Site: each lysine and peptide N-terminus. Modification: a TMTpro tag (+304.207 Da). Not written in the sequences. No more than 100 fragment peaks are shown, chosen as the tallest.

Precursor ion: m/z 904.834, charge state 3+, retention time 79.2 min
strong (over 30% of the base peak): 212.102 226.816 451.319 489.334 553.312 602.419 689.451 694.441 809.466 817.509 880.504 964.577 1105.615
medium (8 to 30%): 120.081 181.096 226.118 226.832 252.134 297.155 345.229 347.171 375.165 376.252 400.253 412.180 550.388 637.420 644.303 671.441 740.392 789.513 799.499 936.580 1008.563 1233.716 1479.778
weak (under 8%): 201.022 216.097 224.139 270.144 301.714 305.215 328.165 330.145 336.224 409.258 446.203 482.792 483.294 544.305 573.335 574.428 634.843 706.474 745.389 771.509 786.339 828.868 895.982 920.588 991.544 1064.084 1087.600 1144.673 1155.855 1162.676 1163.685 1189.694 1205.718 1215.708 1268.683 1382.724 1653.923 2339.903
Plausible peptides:
1. ALLSQFPTAPNYPQADGSVK - confident, 99%
Molecular formula: C111[13C]14H196N26[15N]4O36; Monoisotopic mass: 2711.4780 Da; Share of listed intensity explained: 84%; Bond coverage: 18 of 19; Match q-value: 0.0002; Residues the ladder does not order: P7-T8
Interpreted peaks: 120.081: imm(F), 212.102: internal PN, 216.097: internal SQ, 226.118: internal PQ, 252.134: internal PTA-H2O, 270.144: internal PTA, 297.155: internal PQA, 305.215: intact tag, 375.165: internal PNY, 376.252: b1, 412.180: internal PQAD, 446.203: internal APNY, 451.319: y1, 489.334: b2, 544.305: y8-H2O++, 550.388: y2, 553.312: y8++, 574.428: a3, 602.419: b3, 634.843: y9++, 637.420: y3, 644.303: internal PTAPNY, 671.441: b4-H2O, 689.451: b4, 694.441: y4, 740.392: y11++, 789.513: a5, 799.499: b5-H2O, 809.466: y5, 817.509: b5, 880.504: y6, 936.580: a6, 964.577: b6, 991.544: y7-NH3, 1008.563: y7, 1087.600: y8-H2O, 1105.615: y8, 1144.673: b8-H2O, 1162.676: b8, 1163.685: b8 M+1, 1205.718: a9, 1215.708: b9-H2O, 1233.716: b9, 1268.683: y9, 1382.724: y10, 1479.778: y11

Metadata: For digestion, trypsin was used. Instrument for these spectra: Orbitrap Fusion Lumos.